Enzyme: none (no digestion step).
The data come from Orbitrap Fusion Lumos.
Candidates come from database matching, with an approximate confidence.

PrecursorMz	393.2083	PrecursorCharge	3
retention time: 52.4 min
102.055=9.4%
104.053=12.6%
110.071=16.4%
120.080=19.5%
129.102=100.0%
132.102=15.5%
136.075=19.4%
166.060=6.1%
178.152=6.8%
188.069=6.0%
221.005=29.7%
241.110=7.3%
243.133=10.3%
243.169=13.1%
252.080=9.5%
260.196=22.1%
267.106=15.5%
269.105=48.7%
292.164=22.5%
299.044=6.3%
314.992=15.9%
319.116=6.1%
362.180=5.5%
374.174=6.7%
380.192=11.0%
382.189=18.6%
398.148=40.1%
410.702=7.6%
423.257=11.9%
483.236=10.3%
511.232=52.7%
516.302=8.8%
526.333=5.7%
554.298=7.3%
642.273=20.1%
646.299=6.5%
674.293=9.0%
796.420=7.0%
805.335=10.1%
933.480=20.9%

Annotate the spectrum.
y_1 at 132.10, y_2 at 260.20, y_3 at 423.26, y_4 at 554.30, y_6 at 796.42, y_7 at 933.48, b_3 at 382.19, b_4 at 511.23, y_2-NH3 at 243.17, a_4 at 483.24, int HEI-H2O at 362.18, int EIM at 374.17, int HEI at 380.19, int MHE at 398.15, imm E at 102.06, imm M at 104.05, imm H at 110.07, imm Y at 136.08

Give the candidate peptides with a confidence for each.
#1 IMHEIMYKL (high)

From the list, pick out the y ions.
y1, y2, y3, y4, y6 and y7.

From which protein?
Short transient receptor potential channel 4-associated protein (TRPC4AP, Q8TEL6, Homo sapiens), residues 381 to 389.

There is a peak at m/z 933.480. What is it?
It is y_7 at m/z 933.480: the last 7 residues (HEIMYKL), charge 1+.